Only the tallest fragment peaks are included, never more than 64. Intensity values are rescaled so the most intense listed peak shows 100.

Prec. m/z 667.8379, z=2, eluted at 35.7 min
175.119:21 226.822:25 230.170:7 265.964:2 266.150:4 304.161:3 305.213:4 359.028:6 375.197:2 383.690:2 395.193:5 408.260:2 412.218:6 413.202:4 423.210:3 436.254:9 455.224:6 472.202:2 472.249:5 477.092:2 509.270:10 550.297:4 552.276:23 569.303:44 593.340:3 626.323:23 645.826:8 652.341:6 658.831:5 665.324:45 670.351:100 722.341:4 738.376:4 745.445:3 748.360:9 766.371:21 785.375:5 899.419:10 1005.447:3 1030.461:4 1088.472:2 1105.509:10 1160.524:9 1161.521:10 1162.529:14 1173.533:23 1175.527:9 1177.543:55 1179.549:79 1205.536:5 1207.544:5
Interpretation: [TMTpro]-MNDTPPAER, high, 99%
Calculated monoisotopic mass: 1333.6621 Da | Cleavages seen: 8 of 8 | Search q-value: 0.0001 | Order not fixed by the main ion series: none
What each peak is:
670.351 y6
665.324 b3
569.303 y5
552.276 y5-17
175.119 y1
766.371 b4
899.419 y8
436.254 b1
748.360 b4-18
652.341 y6-18
455.224 y4-17
395.193 PPAE internal
658.831 prec-18^2
472.249 y4
785.375 y7
738.376 a4
305.213 tag ion
550.297 b2
266.150 PPA internal
304.161 y2
408.260 a1
375.197 y3

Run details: Protein cleavage by trypsin. Recorded on Orbitrap Fusion Lumos.